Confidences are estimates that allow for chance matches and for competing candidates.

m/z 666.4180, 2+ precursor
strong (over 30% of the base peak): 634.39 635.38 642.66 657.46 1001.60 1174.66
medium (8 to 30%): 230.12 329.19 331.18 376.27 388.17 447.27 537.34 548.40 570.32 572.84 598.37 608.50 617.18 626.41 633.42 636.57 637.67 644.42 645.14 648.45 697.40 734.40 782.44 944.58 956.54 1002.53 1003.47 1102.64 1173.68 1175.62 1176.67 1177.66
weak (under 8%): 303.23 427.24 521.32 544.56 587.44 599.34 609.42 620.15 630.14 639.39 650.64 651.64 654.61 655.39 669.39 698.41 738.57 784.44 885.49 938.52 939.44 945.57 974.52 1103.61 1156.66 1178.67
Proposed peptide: (+229.16)-TGPLVSTAK(+229.16)
Estimated probability: 99%
Modified residues: a TMT 6/10/11-plex tag on the N-terminus and a TMT 6/10/11-plex tag on K9; Chemical formula: C54[13C]8H108N12[15N]2O17; Theoretical neutral mass: 1330.8226 Da; Error: -0.9 ppm; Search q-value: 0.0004; Precursor neutral mass: 1330.821 Da
Matched peaks: 303.23 a1, 331.18 b1, 376.27 y1, 388.17 b2, 447.27 y2, 548.40 y3, 570.32 a4, 598.37 b4, 599.34 b4+i, 635.38 y4, 636.57 y4+i, 657.46 precursor-H2O^2, 669.39 a5, 697.40 b5, 698.41 b5+i, 734.40 y5, 784.44 b6, 885.49 b7, 938.52 b8-H2O, 944.58 y7, 945.57 y7+i, 956.54 b8, 1001.60 y8, 1002.53 y8+i

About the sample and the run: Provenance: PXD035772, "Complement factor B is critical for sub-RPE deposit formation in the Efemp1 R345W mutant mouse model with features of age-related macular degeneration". Sample organism: Mus musculus. The proteins had been digested by trypsin. Precursors were fragmented using CID; instrument: Orbitrap Fusion Lumos. Fragment masses are of low resolution, good to about 0.5 m/z.